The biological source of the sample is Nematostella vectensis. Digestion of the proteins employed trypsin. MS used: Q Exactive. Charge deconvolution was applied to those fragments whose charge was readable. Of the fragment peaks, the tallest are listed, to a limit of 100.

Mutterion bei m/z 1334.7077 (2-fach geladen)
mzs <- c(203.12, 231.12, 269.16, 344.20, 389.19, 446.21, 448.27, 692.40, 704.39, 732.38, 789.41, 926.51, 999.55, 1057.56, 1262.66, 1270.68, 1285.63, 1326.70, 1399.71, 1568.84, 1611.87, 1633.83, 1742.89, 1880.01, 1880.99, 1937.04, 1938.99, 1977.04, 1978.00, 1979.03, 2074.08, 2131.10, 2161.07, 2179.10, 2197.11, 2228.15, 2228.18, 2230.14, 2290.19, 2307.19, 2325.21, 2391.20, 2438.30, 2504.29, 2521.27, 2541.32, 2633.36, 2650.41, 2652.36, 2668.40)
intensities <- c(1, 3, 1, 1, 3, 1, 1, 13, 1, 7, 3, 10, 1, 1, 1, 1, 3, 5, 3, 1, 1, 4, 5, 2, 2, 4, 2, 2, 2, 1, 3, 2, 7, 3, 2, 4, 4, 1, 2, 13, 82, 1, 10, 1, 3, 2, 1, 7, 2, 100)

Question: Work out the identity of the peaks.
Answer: y4 = 448.27 | y6 = 692.40 | y8 = 926.51 | y9 = 1057.56 | y11 = 1285.63 | y14 = 1568.84 | y17 = 1880.01 | y18 = 1937.04 | y20 = 2131.10 | y21 = 2228.18 | y22 = 2325.21 | y23 = 2438.30 | b2 = 231.12 | b3 = 344.20 | b7 = 732.38 | b8 = 789.41 | b10 = 999.55 | b13 = 1270.68 | b16 = 1611.87 | b17 = 1742.89 | b19 = 1977.04 | b20 = 2074.08 | y22-H2O = 2307.19 | b22-H2O = 2290.19 | b23-H2O = 2391.20 | b24-H2O = 2504.29 | a2 = 203.12 | a7 = 704.39 | precursor = 2668.40 | internal-PPGH = 389.19 | internal-PPGHG = 446.21

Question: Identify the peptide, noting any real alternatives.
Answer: VMLPPGHGPITGLINNMPHPFSTLK
Posterior probability: 99%
Alternatives: nothing close

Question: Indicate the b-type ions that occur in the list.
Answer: b2, b3, b7, b8, b10, b13, b16, b17, b19 and b20.

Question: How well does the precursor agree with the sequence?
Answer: Calculated m/z 1334.7087 implies an error of -0.8 ppm.

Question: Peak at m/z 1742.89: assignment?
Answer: Peak m/z 1742.89 -> b17: the first 17 residues (VMLPPGHGPITGLINNM), charge 1+.

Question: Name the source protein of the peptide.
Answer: FAS1 domain-containing protein (NEMVEDRAFT_v1g170371, A7SGF7), residues 104 to 128.